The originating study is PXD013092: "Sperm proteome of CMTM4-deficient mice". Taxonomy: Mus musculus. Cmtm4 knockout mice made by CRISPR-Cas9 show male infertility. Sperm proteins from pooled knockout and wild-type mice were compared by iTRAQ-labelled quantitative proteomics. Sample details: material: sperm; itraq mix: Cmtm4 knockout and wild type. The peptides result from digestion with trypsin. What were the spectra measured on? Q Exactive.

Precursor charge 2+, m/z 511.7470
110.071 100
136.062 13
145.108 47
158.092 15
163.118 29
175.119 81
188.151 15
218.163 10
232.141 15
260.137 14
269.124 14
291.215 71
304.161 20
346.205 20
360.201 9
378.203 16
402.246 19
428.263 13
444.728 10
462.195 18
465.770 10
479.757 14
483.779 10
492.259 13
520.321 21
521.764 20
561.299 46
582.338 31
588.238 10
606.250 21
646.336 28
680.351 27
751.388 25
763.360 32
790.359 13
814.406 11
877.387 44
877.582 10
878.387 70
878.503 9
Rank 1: (+144.10)-DSDSGLER, probability 99%
Mods: an iTRAQ 4-plex tag on the N-terminus
Chemical formula: C37[13C]3H67N12[15N]O18
Calculated mass: 1021.4798 Da
Precursor mass error: -0.3 ppm
From protein: Myeloid leukemia factor 1 (Mlf1, Q9QWV4)
Location: 146-153
Peak annotations:
110.071 100 unknown
136.062 13 unknown
145.108 47 intact tag
158.092 15 y1-NH3
163.118 29 unknown
175.119 81 y1
188.151 15 unknown
218.163 10 unknown
232.141 15 a1
260.137 14 b1
269.124 14 unknown
291.215 71 unknown
304.161 20 y2
346.205 20 unknown
360.201 9 unknown
378.203 16 unknown
402.246 19 unknown
428.263 13 unknown
444.728 10 unknown
462.195 18 b3
465.770 10 unknown
479.757 14 unknown
483.779 10 unknown
492.259 13 unknown
520.321 21 unknown
521.764 20 unknown
561.299 46 y5
582.338 31 unknown
588.238 10 b5-H2O
606.250 21 b5
646.336 28 unknown
680.351 27 unknown
751.388 25 unknown
763.360 32 y7
790.359 13 unknown
814.406 11 unknown
877.387 44 unknown
877.582 10 unknown
878.387 70 unknown
878.503 9 unknown